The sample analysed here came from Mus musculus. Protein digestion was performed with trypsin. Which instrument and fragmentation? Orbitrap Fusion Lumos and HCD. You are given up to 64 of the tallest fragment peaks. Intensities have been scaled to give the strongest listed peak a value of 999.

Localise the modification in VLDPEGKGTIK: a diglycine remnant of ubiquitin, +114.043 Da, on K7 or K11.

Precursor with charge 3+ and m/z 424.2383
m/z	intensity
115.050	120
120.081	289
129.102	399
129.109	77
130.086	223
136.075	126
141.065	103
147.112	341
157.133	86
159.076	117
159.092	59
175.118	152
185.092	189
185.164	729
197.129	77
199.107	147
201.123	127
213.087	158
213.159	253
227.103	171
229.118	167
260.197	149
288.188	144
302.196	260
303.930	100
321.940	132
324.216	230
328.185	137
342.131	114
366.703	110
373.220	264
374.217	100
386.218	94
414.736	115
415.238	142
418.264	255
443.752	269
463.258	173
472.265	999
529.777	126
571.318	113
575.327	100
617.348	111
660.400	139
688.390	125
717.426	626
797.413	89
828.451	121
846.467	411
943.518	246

Site: K7. Peptide: VLDPEGK[+114.0429]GTIK. The modification must be on K7, not on K11, to fit y1 at 147.112, y2 at 260.197 and y4 at 418.264.

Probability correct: 0.99
Peaks accounted for:
y1-H2O: 129.102
y1-NH3: 130.086
internal-GT-H2O: 141.065
y1: 147.112
internal-GT: 159.076
internal-DP-CO: 185.092
a2: 185.164
internal-PE-CO: 199.107
y4-NH3²⁺: 201.123
internal-DP: 213.087
b2: 213.159
internal-PE: 227.103
internal-LD: 229.118
y2: 260.197
b3: 328.185
internal-DPE: 342.131
y7-H2O²⁺: 414.736
y4: 418.264
y8-H2O²⁺: 463.258
y8²⁺: 472.265
y9²⁺: 529.777
y5: 660.400
y6: 717.426
y7-H2O: 828.451
y7: 846.467
y8: 943.518